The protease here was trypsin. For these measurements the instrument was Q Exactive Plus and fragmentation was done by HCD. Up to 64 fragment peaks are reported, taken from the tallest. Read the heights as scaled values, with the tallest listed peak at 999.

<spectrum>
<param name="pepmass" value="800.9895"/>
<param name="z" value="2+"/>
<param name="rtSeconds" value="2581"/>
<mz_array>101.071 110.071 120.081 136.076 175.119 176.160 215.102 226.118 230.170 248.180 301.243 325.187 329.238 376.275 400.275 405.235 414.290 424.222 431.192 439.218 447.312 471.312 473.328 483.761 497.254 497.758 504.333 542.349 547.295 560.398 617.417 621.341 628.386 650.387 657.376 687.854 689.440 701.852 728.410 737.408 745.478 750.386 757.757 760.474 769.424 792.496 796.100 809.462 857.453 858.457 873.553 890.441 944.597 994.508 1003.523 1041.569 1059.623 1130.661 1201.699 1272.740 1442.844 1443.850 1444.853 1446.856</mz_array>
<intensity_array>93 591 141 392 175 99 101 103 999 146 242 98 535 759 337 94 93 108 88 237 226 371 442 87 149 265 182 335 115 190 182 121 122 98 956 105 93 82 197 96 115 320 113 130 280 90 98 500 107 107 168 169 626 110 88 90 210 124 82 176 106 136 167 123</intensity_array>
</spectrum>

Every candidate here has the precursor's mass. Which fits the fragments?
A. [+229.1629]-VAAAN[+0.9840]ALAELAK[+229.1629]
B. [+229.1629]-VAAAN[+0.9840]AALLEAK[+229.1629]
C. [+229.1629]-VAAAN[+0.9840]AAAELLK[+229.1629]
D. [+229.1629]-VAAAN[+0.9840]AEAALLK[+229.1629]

Answer: A
The counts of b and y ions that match are 18 for A, 15 for B, 13 for C and 14 for D.

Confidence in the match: 99%
Explained peaks: 230.17 is whole tag, 301.24 is a1+, 329.24 is b1+, 376.28 is y1+, 400.28 is b2+, 447.31 is y2+, 471.31 is b3+, 542.35 is b4+, 560.40 is y3+, 657.38 is b5+, 689.44 is y4+, 728.41 is b6+, 760.47 is y5+, 873.55 is y6+, 944.60 is y7+, 1041.57 is b9+, 1059.62 is y8+, 1130.66 is y9+, 1201.70 is y10+, 1272.74 is y11+